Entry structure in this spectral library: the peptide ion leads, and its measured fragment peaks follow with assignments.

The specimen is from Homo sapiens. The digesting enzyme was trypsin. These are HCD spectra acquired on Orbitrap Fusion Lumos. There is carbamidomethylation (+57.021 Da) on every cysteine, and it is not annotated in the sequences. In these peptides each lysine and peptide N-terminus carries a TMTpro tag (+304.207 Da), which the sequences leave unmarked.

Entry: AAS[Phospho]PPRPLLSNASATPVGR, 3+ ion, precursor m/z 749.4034
167.082 : 6.8%
169.134 : 6.3%
175.119 : 18.1% "y1"
230.170 : 12.7%
233.180 : 7.3%
293.188 : 16.9%
305.215 : 17.4% "cleaved tag"
323.225 : 6.0%
376.252 : 11.4% "b1"
388.288 : 13.7%
411.235 : 10.3% "y4-NH3"
428.262 : 9.7% "y4"
433.762 : 7.7% "b6-H3PO4++"
447.289 : 6.2% "b2"
451.320 : 17.8%
516.310 : 37.5% "b3-H3PO4"
534.321 : 8.3%
687.378 : 6.8% "y7"
702.070 : 6.5%
710.742 : 7.3%
716.745 : 96.8% "parent-H3PO4+++"
722.749 : 33.0%
807.957 : 6.0% "y16-H2O++"
808.450 : 13.5% "y16-NH3++"
816.963 : 100.0% "y16++"
851.473 : 6.4% "y17-H3PO4++"
860.986 : 7.5% "b15-H3PO4++"
959.490 : 12.1% "y10"
972.533 : 6.3%
985.535 : 10.8%
988.040 : 8.5%
994.046 : 32.0%
994.545 : 68.9%
996.553 : 35.9%
1003.051 : 7.0%
1003.550 : 16.2%
1005.558 : 9.6%
1072.575 : 7.0% "y11"
1282.710 : 41.2% "y13"
1518.838 : 5.9% "y15-NH3"
Match confidence: confident

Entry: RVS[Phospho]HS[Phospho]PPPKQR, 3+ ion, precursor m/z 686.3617
175.119 : 10.6% "y1"
315.206 : 8.9% "b3-H3PO4++"
369.738 : 6.7%
383.736 : 8.6% "b4-H3PO4++"
418.246 : 37.3%
427.252 : 19.4%
461.316 : 8.6% "b1"
465.296 : 13.6% "y5++"
467.235 : 12.0% "b5-H3PO4++"
504.817 : 6.7%
513.823 : 60.5% "y6++"
532.389 : 6.3% "a2"
607.036 : 13.4%
615.040 : 12.2%
615.368 : 28.0%
621.043 : 100.0%
627.047 : 90.2%
629.405 : 17.4% "b3-H3PO4"
633.051 : 10.6%
637.363 : 8.4%
653.702 : 12.2% "parent-H3PO4+++"
832.532 : 8.4% "y4"
835.485 : 30.4%
841.982 : 9.6%
843.487 : 6.4%
844.991 : 8.0%
850.493 : 15.2%
850.991 : 27.1%
852.496 : 18.5%
853.498 : 38.3%
859.497 : 13.3%
859.997 : 19.2%
864.991 : 8.6%
865.496 : 11.8%
866.497 : 13.9%
929.584 : 13.3% "y5"
933.462 : 7.6% "b5-H3PO4"
1009.610 : 6.5% "y6-NH3"
1026.637 : 66.1% "y6"
1095.659 : 6.7% "y7-H3PO4"
Match confidence: confident

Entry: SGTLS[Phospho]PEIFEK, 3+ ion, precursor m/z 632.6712
110.071 : 11.0%
120.081 : 28.7% "F immonium"
136.076 : 5.8%
139.086 : 6.1%
148.224 : 5.6%
148.226 : 6.6%
148.233 : 8.5%
167.081 : 18.2%
175.119 : 8.6%
195.076 : 7.6%
199.108 : 10.8% "int. PE-CO"
213.087 : 5.9%
227.102 : 16.4% "int. PE"
230.170 : 15.7%
233.165 : 5.5%
233.180 : 7.3%
252.171 : 9.7%
296.124 : 7.3%
305.214 : 29.2% "cleaved tag"
323.225 : 8.7%
370.225 : 6.1%
388.288 : 23.6%
392.238 : 15.7%
401.243 : 100.0%
406.235 : 33.3%
415.240 : 32.4%
449.268 : 12.0% "b2"
451.320 : 71.0% "y1"
465.765 : 9.5%
470.758 : 5.6%
479.762 : 47.9%
532.305 : 8.7% "b3-H2O"
550.316 : 38.5% "b3"
562.352 : 8.2% "y2-H2O"
580.363 : 41.2% "y2"
663.400 : 14.3% "b4"
727.431 : 58.4% "y3"
732.421 : 37.1% "b5-H3PO4"
840.515 : 8.3% "y4"
958.516 : 26.2% "b7-H3PO4"
Match confidence: confident

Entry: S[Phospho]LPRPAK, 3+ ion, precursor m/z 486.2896
212.139 : 16.7%
230.170 : 14.2%
237.135 : 30.3%
305.215 : 27.7% "cleaved tag"
310.209 : 13.2% "y3++"
362.236 : 21.4%
370.741 : 23.5% "b4-H3PO4++"
374.236 : 29.5%
436.786 : 17.8% "y5++"
451.320 : 33.5% "y1"
453.631 : 100.0% "parent-H3PO4+++"
459.325 : 26.6%
459.634 : 33.4%
463.791 : 36.1%
522.357 : 18.1% "y2"
599.374 : 65.3%
599.874 : 96.7%
601.380 : 51.7%
608.380 : 12.4%
608.879 : 27.9%
610.385 : 12.6%
611.388 : 13.2%
619.410 : 66.1% "y3"
723.448 : 12.9%
1019.577 : 12.5%
1021.577 : 13.1%
1036.604 : 87.2%
1038.602 : 96.1%
1040.605 : 24.0%
1042.624 : 15.8%
1044.627 : 63.3%
1046.630 : 53.5%
1048.639 : 52.4%
1050.639 : 39.9%
1054.614 : 13.3%
1056.613 : 16.9%
1065.602 : 12.6%
1067.603 : 16.9%
1072.622 : 13.9%
1074.625 : 13.4%
Match confidence: confident